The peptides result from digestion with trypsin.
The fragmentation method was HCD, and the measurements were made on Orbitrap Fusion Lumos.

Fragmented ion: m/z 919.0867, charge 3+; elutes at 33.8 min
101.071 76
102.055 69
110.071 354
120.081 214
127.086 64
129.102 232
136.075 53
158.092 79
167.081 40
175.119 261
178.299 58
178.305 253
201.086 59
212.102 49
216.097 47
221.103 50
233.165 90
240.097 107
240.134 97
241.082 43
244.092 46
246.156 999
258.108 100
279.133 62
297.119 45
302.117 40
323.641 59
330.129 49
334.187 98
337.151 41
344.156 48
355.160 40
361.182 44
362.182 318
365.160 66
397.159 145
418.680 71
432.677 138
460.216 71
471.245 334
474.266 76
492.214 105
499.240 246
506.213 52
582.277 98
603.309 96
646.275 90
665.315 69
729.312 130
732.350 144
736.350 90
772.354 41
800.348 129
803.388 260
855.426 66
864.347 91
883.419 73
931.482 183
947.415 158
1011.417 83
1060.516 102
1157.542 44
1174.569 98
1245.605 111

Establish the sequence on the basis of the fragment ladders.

Precursor m/z 919.0867, charge 3+, neutral mass 2754.238 Da.

y series (read from the C-terminus; start 19.018, water plus a proton):
y1 175.119: +156.101 = R
y2 246.156: +71.037 = A
y3 361.182: +115.026 = D
y4 474.266: +113.084 = L/I
y5 603.309: +129.043 = E
y6 732.350: +129.041 = E
y7 803.388: +71.038 = A
y8 931.482: +128.094 = K
y9 1060.516: +129.034 = E
y10 1174.569: +114.053 = N
y11 1245.605: +71.036 = A
Mass difference, last y ion to MH+: 1509.64 = a gap of unknown composition

The b series is read from the N-terminus and starts from a proton (1.007):
b 362.182: +361.175 = a gap of unknown composition
b 499.240: +137.058 = H
b 646.275: +147.035 = M(+15.99)
b 864.347: +218.072 = tentatively A + M(+15.99), or M + S, order unknown
b 1011.417: +147.070 = F

Across the two ladders, b 1011.417 to the complement of y 1245.605: 499.23 = a gap of unknown composition

Combined: <361.175>HM(ox)<218.072>F<499.23>ANEKAEELDAR. These steps give only the mass of each gap. L stands for leucine or isoleucine, which have the same mass.

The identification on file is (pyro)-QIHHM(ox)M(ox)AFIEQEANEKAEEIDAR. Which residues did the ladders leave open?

- (pyro)-QIH: calculated 361.175, observed 361.175
- M(ox)A: calculated 218.073, observed 218.072
- IEQE: calculated 499.228, observed 499.23
Calculated mass 2754.238 Da; observed 2754.238 Da.

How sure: 0.99
Peak labels: 175.119 = y1, 246.156 = y2, 361.182 = y3, 474.266 = y4, 603.309 = y5, 732.350 = y6, 803.388 = y7, 931.482 = y8, 1060.516 = y9, 1174.569 = y10, 1245.605 = y11, 362.182 = b3, 499.240 = b4, 646.275 = b5, 323.641 = b5 2+, 397.159 = b6 2+, 864.347 = b7, 432.677 = b7 2+, 1011.417 = b8, 506.213 = b8 2+, 158.092 = y1-NH3, 344.156 = y3-NH3, 1157.542 = y10-NH3, 582.277 = b5-CH4SO, 729.312 = b6-CH4SO, 800.348 = b7-CH4SO, 947.415 = b8-CH4SO, 334.187 = a3, 471.245 = a4, 201.086 = internal EA, 216.097 = internal NE-CO, 240.097 = internal EQ-H2O, 244.092 = internal NE, 258.108 = internal EQ, 330.129 = internal AEE, 101.071 = immonium Q, 102.055 = immonium E, 110.071 = immonium H, 120.081 = immonium F